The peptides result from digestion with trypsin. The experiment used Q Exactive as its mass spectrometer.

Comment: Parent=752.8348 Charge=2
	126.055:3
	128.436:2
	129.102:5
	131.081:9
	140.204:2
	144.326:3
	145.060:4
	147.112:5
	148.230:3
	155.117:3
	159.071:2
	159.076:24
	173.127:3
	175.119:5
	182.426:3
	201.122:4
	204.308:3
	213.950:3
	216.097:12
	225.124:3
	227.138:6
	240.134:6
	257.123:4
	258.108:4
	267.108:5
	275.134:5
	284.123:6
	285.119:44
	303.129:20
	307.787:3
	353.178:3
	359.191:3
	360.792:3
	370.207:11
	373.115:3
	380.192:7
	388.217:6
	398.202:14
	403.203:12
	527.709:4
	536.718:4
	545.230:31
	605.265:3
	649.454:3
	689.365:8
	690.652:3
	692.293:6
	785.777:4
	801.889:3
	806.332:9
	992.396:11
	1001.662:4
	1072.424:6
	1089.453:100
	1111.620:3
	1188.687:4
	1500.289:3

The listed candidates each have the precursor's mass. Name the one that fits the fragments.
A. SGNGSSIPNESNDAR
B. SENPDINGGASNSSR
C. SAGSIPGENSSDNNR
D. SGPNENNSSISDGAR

(C)

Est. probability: 0.99
Matched peaks: 175.12 (y1+); 403.20 (y3+); 605.27 (y5+); 692.29 (y6+); 806.33 (y7+); 992.40 (y9+); 1089.45 (y10+); 545.23 (y10++); 159.08 (b2+); 216.10 (b3+); 303.13 (b4+); 1072.42 (y10-NH3+); 536.72 (y10-NH3++); 285.12 (b4-H2O+); 398.20 (b5-H2O+); 131.08 (a2+); 275.13 (a4+); 145.06 (int(GS)); 173.13 (int(SI-CO)); 201.12 (int(SI)); 284.12 (int(PGE))